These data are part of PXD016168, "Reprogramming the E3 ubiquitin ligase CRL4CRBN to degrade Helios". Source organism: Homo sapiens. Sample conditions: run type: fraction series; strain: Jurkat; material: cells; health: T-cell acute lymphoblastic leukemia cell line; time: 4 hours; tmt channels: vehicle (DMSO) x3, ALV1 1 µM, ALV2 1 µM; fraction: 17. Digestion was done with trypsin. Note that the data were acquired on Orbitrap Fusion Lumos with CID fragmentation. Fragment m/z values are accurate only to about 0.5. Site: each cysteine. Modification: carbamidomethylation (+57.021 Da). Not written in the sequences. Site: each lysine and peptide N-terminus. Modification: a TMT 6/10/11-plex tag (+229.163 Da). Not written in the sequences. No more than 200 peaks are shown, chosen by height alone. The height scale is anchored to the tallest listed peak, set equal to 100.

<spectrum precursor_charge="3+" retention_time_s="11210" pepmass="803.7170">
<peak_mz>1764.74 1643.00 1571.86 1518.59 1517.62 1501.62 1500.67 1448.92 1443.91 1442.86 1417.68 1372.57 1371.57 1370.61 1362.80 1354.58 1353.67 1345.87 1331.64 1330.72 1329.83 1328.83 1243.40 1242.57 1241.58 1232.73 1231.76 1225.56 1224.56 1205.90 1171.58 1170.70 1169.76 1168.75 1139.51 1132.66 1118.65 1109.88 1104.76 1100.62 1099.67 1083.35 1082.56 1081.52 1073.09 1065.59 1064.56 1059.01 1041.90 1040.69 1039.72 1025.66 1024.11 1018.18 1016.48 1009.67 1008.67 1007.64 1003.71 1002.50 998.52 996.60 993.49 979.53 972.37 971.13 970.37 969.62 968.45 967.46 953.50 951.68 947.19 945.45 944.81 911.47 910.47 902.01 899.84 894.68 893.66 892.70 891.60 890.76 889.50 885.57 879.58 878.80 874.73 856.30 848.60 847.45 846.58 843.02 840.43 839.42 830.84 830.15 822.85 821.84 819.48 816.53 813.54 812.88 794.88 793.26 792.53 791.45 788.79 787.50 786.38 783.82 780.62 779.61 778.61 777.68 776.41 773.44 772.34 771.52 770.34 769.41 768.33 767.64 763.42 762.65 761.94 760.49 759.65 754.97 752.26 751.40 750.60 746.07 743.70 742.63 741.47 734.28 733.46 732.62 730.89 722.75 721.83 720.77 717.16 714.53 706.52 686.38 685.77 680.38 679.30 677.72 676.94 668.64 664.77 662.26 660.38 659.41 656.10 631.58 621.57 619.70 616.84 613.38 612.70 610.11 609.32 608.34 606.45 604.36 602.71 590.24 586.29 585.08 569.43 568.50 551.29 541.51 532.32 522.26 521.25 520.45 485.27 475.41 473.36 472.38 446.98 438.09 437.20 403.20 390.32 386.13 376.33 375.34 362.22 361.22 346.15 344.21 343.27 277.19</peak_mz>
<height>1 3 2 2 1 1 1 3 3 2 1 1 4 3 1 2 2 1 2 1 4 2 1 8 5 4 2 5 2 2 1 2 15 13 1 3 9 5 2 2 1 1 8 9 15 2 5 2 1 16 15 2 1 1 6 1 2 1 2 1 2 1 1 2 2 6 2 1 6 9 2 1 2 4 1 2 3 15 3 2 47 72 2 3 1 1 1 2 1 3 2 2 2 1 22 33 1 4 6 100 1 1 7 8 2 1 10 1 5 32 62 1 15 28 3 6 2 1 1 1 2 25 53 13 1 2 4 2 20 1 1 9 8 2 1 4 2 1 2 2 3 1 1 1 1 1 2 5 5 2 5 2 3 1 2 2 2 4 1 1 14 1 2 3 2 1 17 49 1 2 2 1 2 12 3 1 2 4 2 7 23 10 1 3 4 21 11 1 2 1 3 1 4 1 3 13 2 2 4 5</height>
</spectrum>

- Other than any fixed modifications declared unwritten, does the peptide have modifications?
  No, none to report.

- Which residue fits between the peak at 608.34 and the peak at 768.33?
  The observed gap, 159.99, agrees with the residue mass of cysteine (C) with carbamidomethylation, 160.03.

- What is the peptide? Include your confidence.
  IEPPLIFECNQACSCWR (0.99)

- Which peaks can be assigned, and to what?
  - y2, 361.22
- y3, 521.25
- y4, 608.34
- y5, 768.33
- y6, 839.42
- y7, 967.46
- y8, 1081.52
- y9, 1241.58
- y9(2+), 621.57
- y10, 1370.61
- y10(2+), 685.77
- y11(2+), 759.65
- b2, 472.38
- b3, 569.43
- b5, 779.61
- b6(2+), 446.98
- b7, 1039.72
- b7(2+), 520.45
- b8, 1168.75
- b8(2+), 585.08
- b9, 1328.83
- b11(2+), 786.38
- b12(2+), 821.84
- y11-H2O(2+), 750.60
- b6 or b13-H2O(2+), 892.70
- y2+i, 362.22
- b2+i, 473.36
- y3+i, 522.26
- y4+i, 609.32
- y5+i, 769.41
- b5+i, 780.62
- y6+i, 840.43
- y7+i, 968.45
- y8+i, 1082.56

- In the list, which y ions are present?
  y2, y3, y4, y5, y6, y7, y8, y9, y10 and y11.

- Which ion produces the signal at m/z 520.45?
  Ion b7(2+) is the peak at m/z 520.45: the first 7 residues (IEPPLIF), charge 2+.

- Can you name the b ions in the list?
  b2, b3, b5, b6, b7, b8, b9, b11 and b12.